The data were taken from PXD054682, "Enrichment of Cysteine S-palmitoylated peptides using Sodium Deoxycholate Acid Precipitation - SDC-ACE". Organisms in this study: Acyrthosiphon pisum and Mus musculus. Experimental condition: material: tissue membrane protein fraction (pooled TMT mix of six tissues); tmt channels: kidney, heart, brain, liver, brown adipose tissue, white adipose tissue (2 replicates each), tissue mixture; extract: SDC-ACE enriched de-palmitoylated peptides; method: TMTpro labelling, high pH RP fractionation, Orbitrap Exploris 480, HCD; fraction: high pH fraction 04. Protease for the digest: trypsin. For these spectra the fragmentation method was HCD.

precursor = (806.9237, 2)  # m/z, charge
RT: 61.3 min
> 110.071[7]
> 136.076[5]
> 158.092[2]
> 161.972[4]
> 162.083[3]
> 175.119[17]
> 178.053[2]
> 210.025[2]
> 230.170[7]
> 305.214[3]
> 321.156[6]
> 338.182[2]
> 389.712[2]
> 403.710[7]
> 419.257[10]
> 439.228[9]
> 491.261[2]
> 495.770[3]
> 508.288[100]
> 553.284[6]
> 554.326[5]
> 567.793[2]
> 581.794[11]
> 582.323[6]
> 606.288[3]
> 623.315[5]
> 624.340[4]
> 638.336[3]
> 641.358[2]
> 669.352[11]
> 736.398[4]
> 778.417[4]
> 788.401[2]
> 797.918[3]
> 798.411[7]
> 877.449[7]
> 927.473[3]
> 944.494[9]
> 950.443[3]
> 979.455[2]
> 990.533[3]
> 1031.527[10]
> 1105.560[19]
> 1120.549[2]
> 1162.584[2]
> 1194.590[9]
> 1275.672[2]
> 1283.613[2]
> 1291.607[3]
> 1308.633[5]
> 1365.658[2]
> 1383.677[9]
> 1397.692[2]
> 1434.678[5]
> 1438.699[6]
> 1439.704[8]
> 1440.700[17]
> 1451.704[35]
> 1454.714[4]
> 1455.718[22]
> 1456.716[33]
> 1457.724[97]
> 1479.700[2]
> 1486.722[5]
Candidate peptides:
* (+304.21)-NYSHALDGLYR (prob. 99%)
Chemical formula: C66[13C]7H110N18[15N]2O21; Theoretical neutral mass: 1611.8330 Da; Explained intensity: 50%; Backbone bonds with an ion: 9 of 10; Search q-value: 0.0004; Organism: Mus musculus; Measured neutral mass: 1611.833 Da
Fragment matches: y1 = 175.119, y2 = 338.182, y4 = 508.288, y5 = 623.315, y6 = 736.398, y8 = 944.494, y9 = 1031.527, y10 = 1194.590, b1 = 419.257, b2 = 582.323, b3 = 669.352, b5 = 877.449, b5++ = 439.228, b6 = 990.533, b6++ = 495.770, b7 = 1105.560, b7++ = 553.284, b8 = 1162.584, b8++ = 581.794, b9 = 1275.672, b9++ = 638.336, y1-NH3 = 158.092, y2-NH3 = 321.156, y4-NH3 = 491.261, y5-NH3 = 606.288, y8-NH3 = 927.473, b4-H2O = 788.401, a2 = 554.326, a3 = 641.358, prec-H2O++ = 797.918, prec-NH3++ = 798.411, immonium H = 110.071, immonium Y = 136.076, cleaved tag = 305.214